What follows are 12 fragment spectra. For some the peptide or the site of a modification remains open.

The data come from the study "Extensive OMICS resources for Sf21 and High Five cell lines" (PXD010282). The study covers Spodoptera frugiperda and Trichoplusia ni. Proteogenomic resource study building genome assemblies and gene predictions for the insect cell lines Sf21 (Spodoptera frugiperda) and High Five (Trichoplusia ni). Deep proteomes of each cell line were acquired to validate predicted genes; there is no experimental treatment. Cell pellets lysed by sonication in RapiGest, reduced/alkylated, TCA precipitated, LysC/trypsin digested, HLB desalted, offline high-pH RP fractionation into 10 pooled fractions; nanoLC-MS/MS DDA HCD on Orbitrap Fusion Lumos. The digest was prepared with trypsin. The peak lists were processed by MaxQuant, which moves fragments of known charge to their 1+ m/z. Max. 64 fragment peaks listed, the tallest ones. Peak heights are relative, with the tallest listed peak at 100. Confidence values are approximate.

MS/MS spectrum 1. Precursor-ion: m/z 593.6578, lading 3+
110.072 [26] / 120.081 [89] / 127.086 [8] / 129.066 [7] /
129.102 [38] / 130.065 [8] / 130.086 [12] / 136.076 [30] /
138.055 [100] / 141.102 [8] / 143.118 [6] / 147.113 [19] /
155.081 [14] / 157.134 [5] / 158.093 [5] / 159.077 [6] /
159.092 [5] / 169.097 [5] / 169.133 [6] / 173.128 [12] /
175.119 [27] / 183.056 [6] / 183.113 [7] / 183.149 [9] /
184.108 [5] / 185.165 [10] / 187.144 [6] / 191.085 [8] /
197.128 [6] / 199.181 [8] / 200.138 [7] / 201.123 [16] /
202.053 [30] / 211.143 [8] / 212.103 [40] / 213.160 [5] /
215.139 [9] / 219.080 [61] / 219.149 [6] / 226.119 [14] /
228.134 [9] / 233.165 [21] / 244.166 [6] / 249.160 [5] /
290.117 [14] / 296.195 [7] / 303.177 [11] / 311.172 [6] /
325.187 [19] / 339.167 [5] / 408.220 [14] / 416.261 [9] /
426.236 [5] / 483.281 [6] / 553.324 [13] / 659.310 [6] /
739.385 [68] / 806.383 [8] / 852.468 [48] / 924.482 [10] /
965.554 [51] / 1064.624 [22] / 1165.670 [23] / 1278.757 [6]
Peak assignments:
  739.385 y7
  219.080 b2
  965.554 y9
  852.468 y8
  175.119 y1
  110.072 immonium H
  1165.670 y11
  1064.624 y10
  325.187 int(PNL)
  155.081 b2-CH4SO
  290.117 b3
  226.119 b3-CH4SO
  553.324 y5
  303.177 y3
  416.261 y4
  191.085 a2
  483.281 y9++
  1278.757 y12
  158.093 y1-NH3
  426.236 int(PNLT)
Rank 1: AM[Oxidation]APNLTVLIGEHIGAR
How sure: almost certain, 99%
Could also be: nothing close
Observed mass: 1777.952 Da

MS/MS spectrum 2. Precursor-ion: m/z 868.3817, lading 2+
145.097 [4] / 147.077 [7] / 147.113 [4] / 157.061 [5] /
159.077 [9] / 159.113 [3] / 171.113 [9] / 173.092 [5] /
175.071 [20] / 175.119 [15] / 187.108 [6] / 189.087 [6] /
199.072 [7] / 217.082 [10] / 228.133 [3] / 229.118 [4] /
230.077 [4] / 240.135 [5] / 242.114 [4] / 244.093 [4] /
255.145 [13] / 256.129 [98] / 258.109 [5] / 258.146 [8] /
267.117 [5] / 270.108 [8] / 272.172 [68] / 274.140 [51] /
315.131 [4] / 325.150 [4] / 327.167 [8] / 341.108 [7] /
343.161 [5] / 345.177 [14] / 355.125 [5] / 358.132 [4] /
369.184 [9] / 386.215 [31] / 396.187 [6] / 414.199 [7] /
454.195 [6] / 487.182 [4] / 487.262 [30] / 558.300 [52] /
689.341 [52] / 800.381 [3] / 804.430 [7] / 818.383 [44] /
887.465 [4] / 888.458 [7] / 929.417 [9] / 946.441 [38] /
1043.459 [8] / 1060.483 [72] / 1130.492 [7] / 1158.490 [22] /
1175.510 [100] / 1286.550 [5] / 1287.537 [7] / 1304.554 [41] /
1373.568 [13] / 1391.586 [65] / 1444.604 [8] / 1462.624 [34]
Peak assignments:
  1175.510 y10
  256.129 b3-H2O
  1060.483 y9
  272.172 y2
  1391.586 y12
  689.341 y6
  558.300 y5
  274.140 b3
  818.383 y7
  1304.554 y11
  946.441 y8
  1462.624 y13
  386.215 y3
  487.262 y4
  1158.490 y10-NH3
  175.071 b2
  175.119 y1
  345.177 b4
  255.145 y2-NH3
  1373.568 y12-H2O
  217.082 int(SE)
  171.113 int(VA)
  369.184 y3-NH3
  929.417 y8-NH3
  159.077 int(AS)
  1444.604 y13-H2O
  327.167 b4-H2O
  1043.459 y9-NH3
  258.146 int(SVA)
  1287.537 y11-NH3
  199.072 int(SE-H2O)
  414.199 b5-H2O
  147.077 a2
  187.108 int(SV)
  189.087 int(SE-CO)
  173.092 int(AT)
  240.135 int(SVA-H2O)
  1286.550 y11-H2O
  157.061 b2-H2O
  258.109 int(QE)
  487.182 int(EN[Deamidated]NQ)
  230.077 int(N[Deamidated]N)
  145.097 int(AT-CO)
  159.113 int(SV-CO)
Rank 1: SSVASEN[Deamidated]NQEMATNPR
How sure: almost certain, 99%
Could also be: nothing close
Observed mass: 1734.749 Da

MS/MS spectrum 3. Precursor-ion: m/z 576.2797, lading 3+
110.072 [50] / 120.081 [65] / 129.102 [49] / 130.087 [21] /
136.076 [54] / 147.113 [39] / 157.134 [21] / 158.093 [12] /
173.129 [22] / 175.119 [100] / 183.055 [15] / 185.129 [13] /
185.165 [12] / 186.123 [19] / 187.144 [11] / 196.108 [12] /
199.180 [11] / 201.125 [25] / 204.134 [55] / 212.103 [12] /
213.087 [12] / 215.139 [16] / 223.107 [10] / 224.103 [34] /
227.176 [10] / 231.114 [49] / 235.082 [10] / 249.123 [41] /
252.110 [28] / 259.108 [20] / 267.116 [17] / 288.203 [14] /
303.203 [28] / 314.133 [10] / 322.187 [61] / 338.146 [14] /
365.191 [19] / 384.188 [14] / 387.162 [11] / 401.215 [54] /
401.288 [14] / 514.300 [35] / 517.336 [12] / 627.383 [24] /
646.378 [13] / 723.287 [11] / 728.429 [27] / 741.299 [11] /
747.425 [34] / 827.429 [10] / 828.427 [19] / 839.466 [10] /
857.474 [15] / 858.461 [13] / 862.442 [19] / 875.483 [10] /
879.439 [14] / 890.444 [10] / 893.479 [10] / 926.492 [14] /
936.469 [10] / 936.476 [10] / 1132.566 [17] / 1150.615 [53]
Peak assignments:
  175.119 y1
  401.215 y3
  110.072 immonium H
  514.300 y4
  252.110 b2
  728.429 y6
  627.383 y5
  365.191 b3
  384.188 y3-NH3
  158.093 y1-NH3
  723.287 b6-H2O
  741.299 b6
  235.082 b2-NH3
  839.466 y7-NH3
Rank 1: NHLC[Carbamidomethyl]DTEQTLLPER as its M+1 isotope
How sure: almost certain, 98%
Could also be: nothing close
Observed mass: 1725.817 Da (M+1 peak)

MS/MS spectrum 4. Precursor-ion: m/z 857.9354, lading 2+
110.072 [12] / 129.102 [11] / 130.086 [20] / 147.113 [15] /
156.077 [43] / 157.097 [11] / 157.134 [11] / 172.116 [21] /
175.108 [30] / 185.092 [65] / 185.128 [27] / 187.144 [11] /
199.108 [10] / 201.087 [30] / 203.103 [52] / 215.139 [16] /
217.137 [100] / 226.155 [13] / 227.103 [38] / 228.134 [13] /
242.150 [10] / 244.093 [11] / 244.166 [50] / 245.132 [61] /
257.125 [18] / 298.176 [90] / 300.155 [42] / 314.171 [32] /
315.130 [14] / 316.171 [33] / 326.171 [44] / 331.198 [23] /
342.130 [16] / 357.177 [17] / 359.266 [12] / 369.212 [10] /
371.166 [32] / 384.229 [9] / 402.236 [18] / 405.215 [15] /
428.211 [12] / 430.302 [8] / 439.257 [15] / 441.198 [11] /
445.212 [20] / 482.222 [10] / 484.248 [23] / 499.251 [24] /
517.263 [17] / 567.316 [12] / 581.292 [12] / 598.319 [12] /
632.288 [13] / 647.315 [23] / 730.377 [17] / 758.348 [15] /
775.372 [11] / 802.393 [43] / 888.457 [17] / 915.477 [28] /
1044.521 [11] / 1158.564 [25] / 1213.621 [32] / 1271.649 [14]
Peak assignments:
  298.176 b3-H2O
  185.092 b2-H2O
  203.103 b2
  326.171 int(PEV)
  156.077 y1
  300.155 int(LAD)
  1213.621 y10
  371.166 y3
  175.108 a2
  647.315 y5
  484.248 y4
  257.125 y2
  888.457 y7
  730.377 int(PEVIQY)
  342.130 int(DPE)
  405.215 int(IQY)
  758.348 y6-NH3
  439.257 int(PEVI)
  110.072 immonium H
  567.316 int(PEVIQ)
  581.292 b6-H2O
  441.198 int(DPEV)
  775.372 y6
  369.212 b4-H2O
Rank 1: TTLADPEVIQYINTH
How sure: almost certain, 99%
Could also be: nothing close
Observed mass: 1713.856 Da

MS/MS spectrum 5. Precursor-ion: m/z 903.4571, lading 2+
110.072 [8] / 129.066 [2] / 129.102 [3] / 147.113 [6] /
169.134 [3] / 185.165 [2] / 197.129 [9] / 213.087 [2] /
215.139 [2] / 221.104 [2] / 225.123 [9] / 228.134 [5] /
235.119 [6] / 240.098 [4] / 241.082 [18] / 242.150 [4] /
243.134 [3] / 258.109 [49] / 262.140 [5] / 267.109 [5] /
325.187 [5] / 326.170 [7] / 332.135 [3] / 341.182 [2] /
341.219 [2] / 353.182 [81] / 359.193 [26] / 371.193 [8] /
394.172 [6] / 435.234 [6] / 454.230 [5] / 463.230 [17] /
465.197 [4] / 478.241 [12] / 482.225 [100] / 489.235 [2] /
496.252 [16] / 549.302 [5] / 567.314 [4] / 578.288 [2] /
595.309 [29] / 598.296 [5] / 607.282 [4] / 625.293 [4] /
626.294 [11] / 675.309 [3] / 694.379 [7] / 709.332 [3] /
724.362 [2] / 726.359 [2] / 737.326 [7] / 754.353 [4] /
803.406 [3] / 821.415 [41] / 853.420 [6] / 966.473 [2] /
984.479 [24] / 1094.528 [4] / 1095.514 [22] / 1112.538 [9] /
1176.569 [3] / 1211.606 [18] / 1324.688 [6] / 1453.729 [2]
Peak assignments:
  482.225 b4
  353.182 b3-H2O
  821.415 y7
  595.309 b5
  359.193 y3
  984.479 y8
  1095.514 y9-NH3
  1211.606 y10
  463.230 int(PVEH)
  496.252 y4
  478.241 y4-H2O
  197.129 int(PV)
  1112.538 y9
  225.123 b2-H2O
  371.193 b3
  110.072 immonium H
  326.170 int(PVE)
  694.379 b6
  235.119 int(HP)
  1324.688 y11
  147.113 y1
  267.109 int(EH)
  454.230 a4
  228.134 int(VQ)
  262.140 y2
  607.282 y5-H2O
  625.293 y5
  1094.528 y9-H2O
  465.197 b4-NH3
  567.314 a5
  242.150 int(LQ)
  240.098 int(QE[Dehydrated])
  243.134 b2
  803.406 y7-H2O
  129.102 y1-H2O
  675.309 int(PVEHPD)
  169.134 int(PV-CO)
  341.182 y3-H2O
  724.362 y6
  966.473 y8-H2O
  213.087 int(PD)
  341.219 int(LVQ)
  489.235 int(YPVE)
  215.139 a2
  578.288 b5-NH3
Rank 1: ELQE[Dehydrated]LVQYPVEHPDK
How sure: highly likely, 85%
Could also be: nothing close
Observed mass: 1804.900 Da

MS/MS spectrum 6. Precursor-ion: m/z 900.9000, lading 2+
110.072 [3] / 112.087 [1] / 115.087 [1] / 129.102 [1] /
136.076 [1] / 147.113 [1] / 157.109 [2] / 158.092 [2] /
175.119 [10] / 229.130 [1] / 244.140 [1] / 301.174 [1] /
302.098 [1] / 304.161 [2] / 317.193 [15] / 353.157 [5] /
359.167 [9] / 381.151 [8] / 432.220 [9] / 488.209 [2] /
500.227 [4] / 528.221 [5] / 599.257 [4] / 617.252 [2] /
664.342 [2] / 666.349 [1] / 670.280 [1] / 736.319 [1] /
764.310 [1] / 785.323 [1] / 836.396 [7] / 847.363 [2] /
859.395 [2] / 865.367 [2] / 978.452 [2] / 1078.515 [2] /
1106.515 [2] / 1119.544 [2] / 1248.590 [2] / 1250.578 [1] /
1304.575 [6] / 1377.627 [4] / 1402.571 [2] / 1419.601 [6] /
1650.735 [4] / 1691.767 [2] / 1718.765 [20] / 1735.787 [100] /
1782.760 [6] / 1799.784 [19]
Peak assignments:
  1799.784 prec
  317.193 y3
  175.119 y1
  359.167 b3
  432.220 y4
  1304.575 b11-CH4SO
  1419.601 b12-CH4SO
  1377.627 y12-CH4SO
  617.252 b5
  978.452 b8
  1106.515 b9
  865.367 b7
  488.209 b4
  1119.544 y10-CH4SO
  157.109 y1-H2O
  158.092 y1-NH3
  1248.590 y11-CH4SO
  847.363 b7-H2O
  1078.515 a9
  112.087 immonium R-NH3
  229.130 y2-NH3
  302.098 int(DDA)
  244.140 b2
Rank 1: RSDEEFTLQM[Oxidation]DDAAR as its M+1 isotope
How sure: almost certain, 99%
Could also be: nothing close
Observed mass: 1799.785 Da (M+1 peak)

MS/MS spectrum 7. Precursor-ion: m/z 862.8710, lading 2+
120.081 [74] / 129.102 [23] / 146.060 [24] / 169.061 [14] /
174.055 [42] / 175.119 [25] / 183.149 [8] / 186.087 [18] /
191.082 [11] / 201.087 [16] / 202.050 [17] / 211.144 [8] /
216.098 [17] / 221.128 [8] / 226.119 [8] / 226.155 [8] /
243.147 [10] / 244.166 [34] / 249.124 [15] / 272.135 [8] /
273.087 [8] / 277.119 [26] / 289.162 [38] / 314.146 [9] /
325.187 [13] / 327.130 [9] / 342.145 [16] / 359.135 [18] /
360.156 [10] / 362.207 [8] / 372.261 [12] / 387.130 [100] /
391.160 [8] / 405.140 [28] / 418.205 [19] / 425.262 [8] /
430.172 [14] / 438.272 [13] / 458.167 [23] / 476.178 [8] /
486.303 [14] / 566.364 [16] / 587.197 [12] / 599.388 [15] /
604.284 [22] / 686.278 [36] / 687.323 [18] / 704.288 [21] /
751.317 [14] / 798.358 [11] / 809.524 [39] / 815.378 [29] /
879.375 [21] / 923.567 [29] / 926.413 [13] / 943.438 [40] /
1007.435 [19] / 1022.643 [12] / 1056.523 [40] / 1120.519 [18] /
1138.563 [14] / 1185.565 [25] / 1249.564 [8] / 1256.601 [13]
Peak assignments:
  387.130 b3-H2O
  1056.523 y8-CH4SO
  943.438 y7-CH4SO
  289.162 y2
  815.378 y6-CH4SO
  405.140 b3
  175.119 y1
  1185.565 y9-CH4SO
  458.167 b4-H2O
  604.284 y4
  879.375 y6
  418.205 y3
  1007.435 y7
  1120.519 y8
  687.323 y5-CH4SO
  430.172 int(WEN)
  751.317 y5
  169.061 b2-H2O
  1256.601 y10-CH4SO
  1249.564 y9
  476.178 b4
  272.135 y2-NH3
Rank 1: EGW[Dioxidation]AELQQM[Oxidation]WENR
How sure: highly likely, 90%
Could also be: nothing close
Observed mass: 1723.727 Da

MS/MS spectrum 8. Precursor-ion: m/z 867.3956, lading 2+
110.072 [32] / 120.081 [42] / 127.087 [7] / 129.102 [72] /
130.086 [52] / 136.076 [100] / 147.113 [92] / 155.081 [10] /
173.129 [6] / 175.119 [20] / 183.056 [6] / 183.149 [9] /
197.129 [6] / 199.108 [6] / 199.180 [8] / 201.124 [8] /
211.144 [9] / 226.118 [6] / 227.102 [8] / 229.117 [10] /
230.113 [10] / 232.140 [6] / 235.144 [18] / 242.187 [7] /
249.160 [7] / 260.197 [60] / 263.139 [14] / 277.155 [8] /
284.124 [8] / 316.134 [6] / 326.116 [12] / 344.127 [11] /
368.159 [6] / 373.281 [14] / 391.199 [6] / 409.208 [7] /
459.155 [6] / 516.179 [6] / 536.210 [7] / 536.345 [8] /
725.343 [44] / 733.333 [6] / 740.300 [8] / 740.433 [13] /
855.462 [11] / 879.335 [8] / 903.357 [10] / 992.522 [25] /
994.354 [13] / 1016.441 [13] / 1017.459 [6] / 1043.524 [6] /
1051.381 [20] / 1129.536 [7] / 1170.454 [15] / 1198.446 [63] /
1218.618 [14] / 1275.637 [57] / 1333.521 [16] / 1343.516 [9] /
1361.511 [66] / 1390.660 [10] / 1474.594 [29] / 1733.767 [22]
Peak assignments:
  136.076 immonium Y
  147.113 y1
  129.102 y1-H2O
  1361.511 b12
  1198.446 b11
  260.197 y2
  1275.637 y11
  130.086 y1-NH3
  120.081 immonium F
  110.072 immonium H
  1474.594 b13
  992.522 y8
  1051.381 b10
  1333.521 a12
  1170.454 a11
  373.281 y3
  1218.618 y10
  994.354 b9
  740.433 y6
  326.116 b3-H2O
  855.462 y7
  344.127 b3
  1390.660 y12
  229.117 int(ID)
  155.081 int(GP)
  536.345 y4
  284.124 int(GPE)
  879.335 b8
  201.124 int(SI)
  277.155 int(YL)
  227.102 int(PE)
  242.187 y2-H2O
  536.210 int(PEHDG)
  127.087 int(GP-CO)
  249.160 int(YL-CO)
  316.134 a3
  199.108 int(PE-CO)
  459.155 b4
  368.159 int(GFY)
  516.179 b5
  173.129 int(SI-CO)
Rank 1: C[Pyro-carbamidomethyl]SIDGPEHDGFYLLK
How sure: more likely than not, 70%
Could also be: nothing close
Observed mass: 1732.777 Da

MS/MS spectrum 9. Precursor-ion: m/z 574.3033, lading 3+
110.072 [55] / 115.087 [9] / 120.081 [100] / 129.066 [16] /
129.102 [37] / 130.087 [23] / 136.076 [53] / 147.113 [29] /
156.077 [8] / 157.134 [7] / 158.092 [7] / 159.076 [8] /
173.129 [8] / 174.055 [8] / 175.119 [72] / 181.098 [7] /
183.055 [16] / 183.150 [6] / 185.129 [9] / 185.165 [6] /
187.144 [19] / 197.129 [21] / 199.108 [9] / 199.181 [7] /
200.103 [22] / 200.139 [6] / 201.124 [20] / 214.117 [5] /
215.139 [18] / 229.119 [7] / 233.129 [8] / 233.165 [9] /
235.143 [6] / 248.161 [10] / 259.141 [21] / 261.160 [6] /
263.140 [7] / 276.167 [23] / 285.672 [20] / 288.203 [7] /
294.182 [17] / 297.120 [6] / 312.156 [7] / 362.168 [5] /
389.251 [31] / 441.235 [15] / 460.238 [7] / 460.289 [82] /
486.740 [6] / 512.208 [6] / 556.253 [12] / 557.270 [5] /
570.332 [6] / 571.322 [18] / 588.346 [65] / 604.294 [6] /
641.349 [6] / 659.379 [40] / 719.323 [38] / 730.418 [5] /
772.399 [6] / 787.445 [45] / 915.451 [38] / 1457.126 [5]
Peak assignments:
  460.289 y4
  175.119 y1
  588.346 y5
  136.076 immonium Y
  787.445 y8
  659.379 y6
  719.323 b6
  915.451 b8-H2O
  389.251 y3
  276.167 y2
  200.103 int(AQ)
  259.141 y2-NH3
  197.129 int(TL-H2O)
  201.124 int(DL-CO)
  285.672 y5-H2O++
  187.144 int(TL-CO)
  571.322 y5-NH3
  215.139 int(TL)
  129.066 int(GA)
  441.235 int(PTLE)
  199.108 int(PT)
  185.129 int(AL)
  159.076 int(TG)
  233.129 a2
  229.119 int(DL)
  158.092 y1-NH3
  181.098 int(PT-H2O)
  157.134 int(AL-CO)
  604.294 b5
  570.332 y5-H2O
  730.418 y7
  362.168 b3
Rank 1: YPTLEDLTGAAQALTR as its M+1 isotope
How sure: almost certain, 99%
Could also be: nothing close
Organism: Spodoptera frugiperda
Observed mass: 1719.888 Da (M+1 peak)

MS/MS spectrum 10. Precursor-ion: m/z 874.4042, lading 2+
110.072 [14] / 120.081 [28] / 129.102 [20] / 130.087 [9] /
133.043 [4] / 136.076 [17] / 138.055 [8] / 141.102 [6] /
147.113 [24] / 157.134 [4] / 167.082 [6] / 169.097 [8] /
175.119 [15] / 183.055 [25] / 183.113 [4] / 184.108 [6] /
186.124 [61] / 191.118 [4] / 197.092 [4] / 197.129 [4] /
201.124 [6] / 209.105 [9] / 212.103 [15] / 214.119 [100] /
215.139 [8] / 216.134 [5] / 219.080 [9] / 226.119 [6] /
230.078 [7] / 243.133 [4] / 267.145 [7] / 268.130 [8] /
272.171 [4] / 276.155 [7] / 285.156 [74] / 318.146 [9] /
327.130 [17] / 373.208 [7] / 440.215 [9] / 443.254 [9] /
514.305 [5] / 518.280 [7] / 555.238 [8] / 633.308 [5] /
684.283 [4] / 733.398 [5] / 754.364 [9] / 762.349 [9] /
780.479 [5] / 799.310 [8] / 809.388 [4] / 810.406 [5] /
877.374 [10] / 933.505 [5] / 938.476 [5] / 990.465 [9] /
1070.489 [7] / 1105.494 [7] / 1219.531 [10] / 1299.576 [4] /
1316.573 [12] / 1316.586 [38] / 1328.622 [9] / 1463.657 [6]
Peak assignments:
  214.119 b2
  285.156 b3
  186.124 a2
  1316.586 y11
  120.081 immonium F
  147.113 y1
  129.102 y1-H2O
  327.130 int(PND)
  212.103 int(PN)
  1219.531 y10
  877.374 y7
  440.215 int(PNDI)
  130.087 y1-NH3
  990.465 y8
  762.349 y6
  215.139 int(EL-CO)
  268.130 b3-NH3
  555.238 int(PNDID)
  1105.494 y9
  518.280 y4
  276.155 y2
  267.145 b3-H2O
  230.078 int(ND)
  1463.657 y12
  184.108 int(PN-CO)
  633.308 y5
  243.133 int(EL)
  684.283 int(PNDIDE)
  197.092 b2-NH3
Rank 1: NVAFPNDIDEDELEK
How sure: almost certain, 99%
Could also be: nothing close
Observed mass: 1746.794 Da

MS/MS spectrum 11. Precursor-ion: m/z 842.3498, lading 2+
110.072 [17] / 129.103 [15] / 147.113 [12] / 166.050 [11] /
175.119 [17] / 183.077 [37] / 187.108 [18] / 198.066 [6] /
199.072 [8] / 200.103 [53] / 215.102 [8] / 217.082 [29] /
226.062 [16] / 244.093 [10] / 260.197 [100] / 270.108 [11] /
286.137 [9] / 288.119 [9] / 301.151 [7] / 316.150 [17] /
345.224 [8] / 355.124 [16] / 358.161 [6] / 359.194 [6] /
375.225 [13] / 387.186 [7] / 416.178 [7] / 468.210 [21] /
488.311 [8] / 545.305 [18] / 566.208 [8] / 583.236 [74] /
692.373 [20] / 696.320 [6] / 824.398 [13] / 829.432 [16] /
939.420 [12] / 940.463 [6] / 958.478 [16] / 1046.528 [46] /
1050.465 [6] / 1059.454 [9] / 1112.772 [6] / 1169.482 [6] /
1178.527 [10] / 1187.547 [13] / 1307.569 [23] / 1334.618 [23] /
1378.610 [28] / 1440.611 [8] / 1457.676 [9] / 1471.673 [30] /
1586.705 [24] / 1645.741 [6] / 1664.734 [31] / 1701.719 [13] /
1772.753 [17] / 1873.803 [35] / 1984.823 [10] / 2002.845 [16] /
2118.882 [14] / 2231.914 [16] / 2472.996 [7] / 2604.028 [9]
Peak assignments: none
Rank 1: none found
Observed mass: 1682.685 Da

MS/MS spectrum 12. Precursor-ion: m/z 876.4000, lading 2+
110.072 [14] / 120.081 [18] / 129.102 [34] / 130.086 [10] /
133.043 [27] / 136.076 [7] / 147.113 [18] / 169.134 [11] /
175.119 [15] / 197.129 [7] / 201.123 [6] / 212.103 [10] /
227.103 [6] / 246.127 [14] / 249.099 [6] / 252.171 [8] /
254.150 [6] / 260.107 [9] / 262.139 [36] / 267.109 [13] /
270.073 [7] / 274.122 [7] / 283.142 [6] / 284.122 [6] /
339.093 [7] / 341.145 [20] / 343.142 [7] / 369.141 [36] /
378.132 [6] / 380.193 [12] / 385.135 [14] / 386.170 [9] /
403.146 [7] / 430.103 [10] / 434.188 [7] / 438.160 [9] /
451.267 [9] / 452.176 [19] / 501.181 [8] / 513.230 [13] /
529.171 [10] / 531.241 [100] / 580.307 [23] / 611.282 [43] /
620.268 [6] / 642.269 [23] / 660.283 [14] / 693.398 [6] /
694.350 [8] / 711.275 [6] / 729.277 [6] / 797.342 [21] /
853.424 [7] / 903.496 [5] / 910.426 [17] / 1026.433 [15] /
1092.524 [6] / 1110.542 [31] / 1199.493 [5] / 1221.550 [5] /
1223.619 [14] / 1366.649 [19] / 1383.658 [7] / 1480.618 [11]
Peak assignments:
  531.241 y5
  611.282 b11++
  369.141 b4
  262.139 y2
  129.102 y1-H2O
  1110.542 y10
  133.043 immonium C(cam)
  642.269 y6-H2O
  797.342 y7
  341.145 a4
  147.113 y1
  910.426 y8
  246.127 int(C[Carbamidomethyl]I-CO)
  660.283 y6
  385.135 int(PGDD)
  110.072 immonium H
  1223.619 y11
  513.230 y5-H2O
  267.109 int(HE)
  380.193 int(LHE)
  529.171 b5
  130.086 y1-NH3
  451.267 int(SILH)
  260.107 int(VC[Carbamidomethyl])
  1383.658 y12
  434.188 y4
  274.122 int(C[Carbamidomethyl]I)
  270.073 b3
  284.122 int(EPG)
  227.103 int(EP)
  201.123 int(IS)
  711.275 b7-H2O
  1092.524 b10
  249.099 int(HE-H2O)
  1221.550 b11
Rank 1: N[Ammonia-loss]GDVC[Carbamidomethyl]ISILHEPGDDK
How sure: more likely than not, 70%
Could also be: nothing close
Observed mass: 1750.785 Da